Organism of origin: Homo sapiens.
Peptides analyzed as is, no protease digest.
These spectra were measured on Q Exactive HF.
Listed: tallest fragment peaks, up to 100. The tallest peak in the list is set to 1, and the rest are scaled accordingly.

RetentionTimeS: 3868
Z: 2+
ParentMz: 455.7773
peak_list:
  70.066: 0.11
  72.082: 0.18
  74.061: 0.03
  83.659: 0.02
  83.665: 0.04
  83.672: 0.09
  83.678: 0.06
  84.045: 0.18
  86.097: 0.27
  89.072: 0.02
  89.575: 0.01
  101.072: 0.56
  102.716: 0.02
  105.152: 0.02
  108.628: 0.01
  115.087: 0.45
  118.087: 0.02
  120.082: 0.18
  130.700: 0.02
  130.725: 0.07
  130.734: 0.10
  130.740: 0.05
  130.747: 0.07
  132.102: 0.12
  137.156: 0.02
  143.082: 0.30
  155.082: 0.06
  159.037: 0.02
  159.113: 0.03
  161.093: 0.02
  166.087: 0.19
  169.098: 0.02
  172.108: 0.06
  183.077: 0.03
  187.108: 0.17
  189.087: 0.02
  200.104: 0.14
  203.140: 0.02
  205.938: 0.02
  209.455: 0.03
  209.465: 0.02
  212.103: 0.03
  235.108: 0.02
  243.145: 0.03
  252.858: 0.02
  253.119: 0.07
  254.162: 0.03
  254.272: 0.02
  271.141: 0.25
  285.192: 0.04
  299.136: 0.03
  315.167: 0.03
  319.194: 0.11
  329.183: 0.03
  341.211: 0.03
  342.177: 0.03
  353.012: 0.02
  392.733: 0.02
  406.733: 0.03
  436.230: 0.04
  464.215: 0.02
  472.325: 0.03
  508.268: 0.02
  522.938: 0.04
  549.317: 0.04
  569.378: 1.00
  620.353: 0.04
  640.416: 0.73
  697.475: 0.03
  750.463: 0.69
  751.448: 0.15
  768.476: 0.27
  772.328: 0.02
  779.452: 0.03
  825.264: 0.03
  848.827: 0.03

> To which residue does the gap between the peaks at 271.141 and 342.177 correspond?
Gap: 71.036 | Match: alanine (A) | Residue mass: 71.037

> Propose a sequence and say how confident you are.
{"AAQAPRLAL": 0.99}

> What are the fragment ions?
imm(P) 70.066
imm(Q-17) 84.045
imm(L/I) 86.097
imm(Q) 101.072
a2 115.087
y1 132.102
b2 143.082
AP internal 169.098
AQ-28 internal 172.108
AQ internal 200.104
y2 203.140
a3 243.145
PR internal 254.162
b3 271.141
y5^2 285.192
b4 342.177
y4 472.325
y5 569.378
y6 640.416
y7-17 751.448
y7 768.476
b8 779.452

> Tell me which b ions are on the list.
b2, b3, b4 and b8.

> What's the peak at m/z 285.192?
The peak at m/z 285.192 is the ion y5^2, which here means the last 5 residues (PRLAL), charge 2+.